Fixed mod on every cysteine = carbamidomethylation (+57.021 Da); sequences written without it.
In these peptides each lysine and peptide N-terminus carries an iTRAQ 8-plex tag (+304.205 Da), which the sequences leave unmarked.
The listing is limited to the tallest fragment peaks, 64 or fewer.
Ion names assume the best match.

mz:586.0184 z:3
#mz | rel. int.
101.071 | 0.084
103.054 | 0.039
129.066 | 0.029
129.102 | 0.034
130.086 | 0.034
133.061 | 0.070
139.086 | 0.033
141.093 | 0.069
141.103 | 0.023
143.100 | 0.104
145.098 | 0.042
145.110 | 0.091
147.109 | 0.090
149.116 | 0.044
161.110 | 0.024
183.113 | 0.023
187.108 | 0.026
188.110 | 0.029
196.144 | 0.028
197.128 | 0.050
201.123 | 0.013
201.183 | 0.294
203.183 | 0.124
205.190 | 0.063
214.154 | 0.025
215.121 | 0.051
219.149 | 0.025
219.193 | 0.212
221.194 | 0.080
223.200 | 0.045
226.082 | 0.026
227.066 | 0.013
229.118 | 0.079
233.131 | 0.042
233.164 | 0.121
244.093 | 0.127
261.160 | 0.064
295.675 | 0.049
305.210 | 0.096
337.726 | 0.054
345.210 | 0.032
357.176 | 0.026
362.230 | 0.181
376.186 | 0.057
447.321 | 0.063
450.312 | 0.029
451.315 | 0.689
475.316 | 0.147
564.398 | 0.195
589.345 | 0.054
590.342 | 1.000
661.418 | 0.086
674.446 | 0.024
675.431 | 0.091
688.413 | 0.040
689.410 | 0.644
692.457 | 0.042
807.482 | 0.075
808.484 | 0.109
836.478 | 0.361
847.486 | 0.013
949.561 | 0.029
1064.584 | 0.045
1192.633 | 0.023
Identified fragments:
m/z 590.342: b3
m/z 451.315: y1
m/z 689.410: b4
m/z 836.478: b5
m/z 564.398: y2
m/z 362.230: b1
m/z 475.316: b2
m/z 244.093: int. DQ
m/z 233.164: int. FL-CO
m/z 808.484: a5
m/z 305.210: whole tag
m/z 675.431: y3-NH3
m/z 661.418: a4
m/z 101.071: imm(Q)
m/z 229.118: int. ID
m/z 807.482: y4
m/z 261.160: int. FL
m/z 447.321: a2
m/z 376.186: int. FLD
m/z 1064.584: b7
m/z 692.457: y3
m/z 949.561: b6
m/z 357.176: int. LDQ
m/z 674.446: y3-H2O
m/z 1192.633: b8
m/z 201.123: int. ID-CO
Peptide call: GIDVFLDQIK
Est. probability: 99%
Other possibilities: none
Chemical formula: C67[13C]14H134N18[15N]2O22; Calculated mass: 1755.0392 Da; Mass error: -3.3 ppm; Backbone bonds with an ion: 9 of 9; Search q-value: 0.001

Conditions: The biological source of the sample is Microcystis aeruginosa. Experimental condition: strain: FACHB-905; material: cells; medium: BG-11 with varied phosphorus; time: 7 days; mixed conditions: phosphorus 5.4 mg/L (2 replicates), 0.054 mg/L (3 replicates), 0 mg/L (3 replicates); fraction: SCX fraction 6. The sample was digested using trypsin. The instrument in this experiment was Q Exactive HF; ions were fragmented by HCD.